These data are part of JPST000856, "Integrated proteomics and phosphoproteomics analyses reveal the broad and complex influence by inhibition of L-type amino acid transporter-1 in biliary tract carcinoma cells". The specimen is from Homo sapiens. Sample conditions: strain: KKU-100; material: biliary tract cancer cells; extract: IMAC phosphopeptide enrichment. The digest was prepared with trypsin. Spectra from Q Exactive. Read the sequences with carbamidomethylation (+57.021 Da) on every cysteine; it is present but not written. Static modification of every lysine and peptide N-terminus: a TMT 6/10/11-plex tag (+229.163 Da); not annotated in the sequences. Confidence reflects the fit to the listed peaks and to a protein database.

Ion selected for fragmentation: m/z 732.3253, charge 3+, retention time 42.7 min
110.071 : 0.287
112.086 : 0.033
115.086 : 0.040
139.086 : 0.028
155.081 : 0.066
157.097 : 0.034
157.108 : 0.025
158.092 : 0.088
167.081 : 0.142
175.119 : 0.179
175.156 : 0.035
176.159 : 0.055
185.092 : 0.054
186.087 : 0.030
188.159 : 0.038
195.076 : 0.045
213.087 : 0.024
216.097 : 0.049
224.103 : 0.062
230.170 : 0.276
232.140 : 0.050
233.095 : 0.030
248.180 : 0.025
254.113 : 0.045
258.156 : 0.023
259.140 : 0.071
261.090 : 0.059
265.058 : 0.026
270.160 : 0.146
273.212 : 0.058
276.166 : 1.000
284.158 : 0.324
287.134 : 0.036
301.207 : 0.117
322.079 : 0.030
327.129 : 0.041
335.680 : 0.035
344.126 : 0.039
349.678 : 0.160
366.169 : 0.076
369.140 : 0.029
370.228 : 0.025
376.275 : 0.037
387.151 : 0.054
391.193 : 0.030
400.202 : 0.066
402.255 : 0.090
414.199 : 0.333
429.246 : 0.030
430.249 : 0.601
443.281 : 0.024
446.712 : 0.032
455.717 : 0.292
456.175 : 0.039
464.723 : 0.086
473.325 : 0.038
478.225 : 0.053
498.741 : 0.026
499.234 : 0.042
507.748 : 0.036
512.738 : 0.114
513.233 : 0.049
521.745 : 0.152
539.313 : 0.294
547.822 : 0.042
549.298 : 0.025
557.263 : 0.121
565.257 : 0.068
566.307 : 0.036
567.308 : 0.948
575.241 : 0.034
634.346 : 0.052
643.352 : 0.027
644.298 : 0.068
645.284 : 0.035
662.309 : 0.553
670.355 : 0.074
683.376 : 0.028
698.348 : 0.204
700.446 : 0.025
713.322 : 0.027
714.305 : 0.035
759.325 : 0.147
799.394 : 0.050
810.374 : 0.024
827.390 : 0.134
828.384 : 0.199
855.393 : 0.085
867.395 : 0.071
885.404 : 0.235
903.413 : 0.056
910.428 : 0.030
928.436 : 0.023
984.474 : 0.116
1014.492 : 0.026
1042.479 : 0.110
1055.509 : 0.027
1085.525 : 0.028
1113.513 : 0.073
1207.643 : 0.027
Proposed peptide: AEHMETNAVGPS[+79.9663]PSSDTR
Match probability: 99%
Modifications: phosphorylation on S12
Molecular formula: C83[13C]4H141N25[15N]O36PS
Theoretical neutral mass: 2193.9565 Da
Mass error: -1.1 ppm
Share of listed intensity explained: 82%
Protein's organism: Homo sapiens
Observed mass: 2193.954 Da
Fragment ions: 276.166 (y(2)), 567.308 (b(3)), 430.249 (b(2)), 662.309 (y(6)), 414.199 (b(5)++), 284.158 (b(3)++), 539.313 (a(3)), 455.717 (b(6)-H2O++), 110.071 (imm(H)), 230.170 (tag ion), 885.404 (y(9)-H3PO4), 698.348 (b(4)), 828.384 (y(8)-H3PO4), 175.119 (y(1)), 349.678 (b(4)++), 521.745 (b(7)++), 167.081 (internal PS-H2O), 827.390 (b(5)), 557.263 (b(8)++), 301.207 (b(1)), 984.474 (y(10)-H3PO4), 512.738 (b(7)-H2O++), 1042.479 (b(7)), 402.255 (a(2)), 158.092 (y(1)-NH3), 464.723 (b(6)++), 366.169 (y(7)-H3PO4++), 670.355 (a(4)), 1113.513 (b(8)), 259.140 (y(2)-NH3), 644.298 (y(6)-H2O), 565.257 (y(5)), 155.081 (internal GP), 261.090 (internal ME), 273.212 (a(1)), 387.151 (internal PSSD), 185.092 (internal PS), 478.225 (y(4)), 799.394 (a(5)), 216.097 (internal TN), 513.233 (b(7)-NH3++), 287.134 (internal TNA), 645.284 (y(6)-NH3), 157.097 (internal VG), 112.086 (imm(R-NH3)), 186.087 (internal NA), 910.428 (b(6)-H2O), 322.079 (internal GPS[+79.9663]), 391.193 (y(3)), 233.095 (internal ME-CO), 1085.525 (a(8)), 1055.509 (y(11)-H3PO4), 1014.492 (a(7)), 265.058 (internal PS[+79.9663]), 157.108 (y(1)-H2O), 549.298 (b(3)-H2O), 258.156 (y(2)-H2O), 928.436 (b(6))